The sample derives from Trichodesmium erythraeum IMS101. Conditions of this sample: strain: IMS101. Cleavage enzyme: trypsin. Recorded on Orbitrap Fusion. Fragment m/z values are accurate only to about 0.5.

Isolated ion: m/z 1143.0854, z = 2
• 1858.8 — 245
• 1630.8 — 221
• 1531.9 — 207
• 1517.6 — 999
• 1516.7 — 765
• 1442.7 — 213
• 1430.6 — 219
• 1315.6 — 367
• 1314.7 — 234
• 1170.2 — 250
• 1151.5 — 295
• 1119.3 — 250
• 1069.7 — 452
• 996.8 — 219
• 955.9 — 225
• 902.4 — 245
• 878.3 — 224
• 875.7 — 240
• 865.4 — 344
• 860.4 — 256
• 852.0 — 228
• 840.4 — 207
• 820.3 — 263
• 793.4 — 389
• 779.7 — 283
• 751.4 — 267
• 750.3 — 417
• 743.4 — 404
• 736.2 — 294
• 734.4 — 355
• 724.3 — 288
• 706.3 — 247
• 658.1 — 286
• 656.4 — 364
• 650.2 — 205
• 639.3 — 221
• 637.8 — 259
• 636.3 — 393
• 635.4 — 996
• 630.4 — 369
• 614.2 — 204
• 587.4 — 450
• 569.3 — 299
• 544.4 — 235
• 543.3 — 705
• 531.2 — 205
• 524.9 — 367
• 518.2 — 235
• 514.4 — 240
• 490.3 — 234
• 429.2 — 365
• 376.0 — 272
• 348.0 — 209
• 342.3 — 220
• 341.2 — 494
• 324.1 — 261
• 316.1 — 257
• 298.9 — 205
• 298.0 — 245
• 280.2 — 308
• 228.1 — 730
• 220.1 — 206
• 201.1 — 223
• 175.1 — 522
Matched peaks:
175.1  y1 +R
635.4  y5
750.3  y6 +D
1151.5  y10
1314.7  y11 +Y
658.1  y11++
1516.7  y13 +SD
228.1  b2 +NL
341.2  b3 +L
543.3  b5 +SD
656.4  b6 +L
706.3  y12-H2O++
324.1  b3-NH3
639.3  b6-NH3
544.4  b5 isotope
636.3  y5 isotope
Sequence: NLLSDLLSDYSSQVDYLAIR (confident)
Modifications: none
Elemental formula: C101H161N25O35
Monoisotopic mass: 2284.1587 Da
Mass error: -1.1 ppm
Cleavages seen: 10 of 19
Protein match: Peptidase U62, modulator of DNA gyrase (Tery_1106, Q116V3)
Order not shown by the fragments: N1-L2, S4-D5, S8-D9, S11-V14, Y16-I19